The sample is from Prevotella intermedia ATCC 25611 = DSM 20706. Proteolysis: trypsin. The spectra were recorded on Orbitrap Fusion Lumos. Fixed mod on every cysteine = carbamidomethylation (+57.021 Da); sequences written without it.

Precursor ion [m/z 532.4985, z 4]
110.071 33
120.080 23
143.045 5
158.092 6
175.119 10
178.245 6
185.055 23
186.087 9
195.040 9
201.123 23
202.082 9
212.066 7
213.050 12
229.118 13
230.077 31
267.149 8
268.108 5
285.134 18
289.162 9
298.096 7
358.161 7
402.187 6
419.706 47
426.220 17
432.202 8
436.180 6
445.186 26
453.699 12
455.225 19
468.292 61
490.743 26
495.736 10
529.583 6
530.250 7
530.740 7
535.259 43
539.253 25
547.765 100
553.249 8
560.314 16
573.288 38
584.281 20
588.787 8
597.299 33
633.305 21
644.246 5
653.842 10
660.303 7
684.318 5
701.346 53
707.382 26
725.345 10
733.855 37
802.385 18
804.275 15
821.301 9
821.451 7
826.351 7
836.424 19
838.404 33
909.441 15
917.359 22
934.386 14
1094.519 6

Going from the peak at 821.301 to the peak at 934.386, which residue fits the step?
They sit 113.085 apart, and that matches leucine or isoleucine (L/I) (residue mass 113.084).

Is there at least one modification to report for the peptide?
The answer is no.

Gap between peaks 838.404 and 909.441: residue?
Difference 71.037, in line with alanine (A) (residue mass 71.037).

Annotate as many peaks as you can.
175.119 y1+, 289.162 y2+, 426.220 y3+, 573.288 y4+, 701.346 y5+, 838.404 y6+, 419.706 y6++, 909.441 y7+, 455.225 y7++, 490.743 y8++, 1094.519 y9+, 547.765 y9++, 597.299 y10++, 653.842 y11++, 733.855 y12++, 802.385 y13++, 535.259 y13+++, 584.281 y14+++, 633.305 y15+++, 230.077 b2+, 821.301 b6+, 934.386 b7+, 158.092 y1-NH3+, 684.318 y5-NH3+, 539.253 y9-NH3++, 588.787 y10-NH3++, 725.345 y12-NH3++, 212.066 b2-H2O+, 213.050 b2-NH3+, 644.246 b5-NH3+, 804.275 b6-NH3+, 917.359 b7-NH3+, 202.082 a2+, 186.087 internal NA, 285.134 internal FH, 298.096 internal HC, 432.202 internal FFH, 110.071 immonium H, 120.080 immonium F

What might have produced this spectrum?
DNFFHCLVNAAHQFHNR (confidence 99%)
Likely interfering peptide: DLEFGTGGLR, 2+, precursor 532.77. Ions: 229.118 b2+, 358.161 b3+, 560.314 y6+, 707.382 y7+, 836.424 y8+